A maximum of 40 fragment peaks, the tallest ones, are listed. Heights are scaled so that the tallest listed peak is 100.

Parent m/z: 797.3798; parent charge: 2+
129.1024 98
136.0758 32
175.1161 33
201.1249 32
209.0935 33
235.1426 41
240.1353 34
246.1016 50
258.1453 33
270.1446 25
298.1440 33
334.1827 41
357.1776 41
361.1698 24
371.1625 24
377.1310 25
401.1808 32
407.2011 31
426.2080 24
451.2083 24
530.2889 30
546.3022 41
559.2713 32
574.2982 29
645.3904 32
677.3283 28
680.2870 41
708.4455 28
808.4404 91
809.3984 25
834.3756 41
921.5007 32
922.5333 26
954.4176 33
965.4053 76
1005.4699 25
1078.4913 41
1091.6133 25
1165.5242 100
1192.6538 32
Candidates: {"VTDLSLMTYYMEK": 0.99}
Modifications: none
Elemental formula: C71H112N14O23S2
Monoisotopic mass: 1592.7466 Da
Error: -1.0 ppm
Share of listed intensity explained: 34%
Backbone bonds with an ion: 6 of 12
Matched peaks:
- 129.1024: y1-H2O
- 136.0758: immonium Y
- 201.1249: b2
- 258.1453: y2-H2O
- 298.1440: b3-H2O
- 407.2011: y3
- 834.3756: y6
- 965.4053: y7
- 1078.4913: y8
- 1165.5242: y9

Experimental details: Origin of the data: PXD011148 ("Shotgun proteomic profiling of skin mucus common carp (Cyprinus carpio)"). Sample from Cyprinus carpio. Proteolysis: trypsin. The mass spectrometer was TripleTOF 5600.